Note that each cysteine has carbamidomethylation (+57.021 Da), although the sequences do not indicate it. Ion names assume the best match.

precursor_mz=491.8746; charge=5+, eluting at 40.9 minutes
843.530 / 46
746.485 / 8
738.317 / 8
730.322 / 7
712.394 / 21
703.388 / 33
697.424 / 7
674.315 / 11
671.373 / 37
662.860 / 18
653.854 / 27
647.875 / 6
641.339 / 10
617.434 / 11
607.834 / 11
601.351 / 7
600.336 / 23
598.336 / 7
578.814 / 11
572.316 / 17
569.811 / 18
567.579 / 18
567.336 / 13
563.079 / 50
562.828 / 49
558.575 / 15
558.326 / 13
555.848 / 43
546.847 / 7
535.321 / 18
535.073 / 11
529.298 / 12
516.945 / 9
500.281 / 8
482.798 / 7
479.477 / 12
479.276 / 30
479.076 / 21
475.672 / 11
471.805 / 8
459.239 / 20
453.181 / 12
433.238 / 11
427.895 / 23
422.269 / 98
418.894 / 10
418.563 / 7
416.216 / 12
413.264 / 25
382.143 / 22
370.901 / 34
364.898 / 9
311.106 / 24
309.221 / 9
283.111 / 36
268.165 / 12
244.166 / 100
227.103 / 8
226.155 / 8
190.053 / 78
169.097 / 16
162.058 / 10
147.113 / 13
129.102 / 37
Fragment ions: 147.113 [y1] | 617.434 [y5] | 309.221 [y5²⁺] | 843.530 [y7] | 422.269 [y7²⁺] | 471.805 [y8²⁺] | 555.848 [y10²⁺] | 370.901 [y10³⁺] | 190.053 [b1] | 129.102 [y1-H2O] | 413.264 [y7-H2O²⁺] | 546.847 [y10-H2O²⁺] | 162.058 [a1] | 479.076 [p-CH4SO⁵⁺] | 268.165 [int. VPA] | 697.424 [int. PETLKK] | 479.276 [p-CH4SO⁵⁺ isotope] | 479.477 [p-CH4SO⁵⁺ 2nd isotope]
Assignment: (ac)-M(ox)EGVEEKKKEVPAVPETLKKK
Assignment confidence: 0.90
Calculated mass: 2454.3404 Da; Error: -1.5 ppm; Matched intensity: 38%; Backbone bonds with an ion: 6 of 20; From protein: Large ribosomal subunit protein uL30 (RPL7, P18124); Neutral mass: 2454.337 Da

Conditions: Organism of origin: Homo sapiens. The study examines how HER2-positive BT-474 breast cancer cells respond to the kinase inhibitor lapatinib and how kinome reprogramming and signalling rewiring arise in an established lapatinib-resistant cell line model. Proteome, kinome and phosphoproteome were profiled by mass spectrometry in three biological replicates. The sample: material: cultured breast cancer cells. Proteolysis was carried out with trypsin. Fragmentation method: HCD.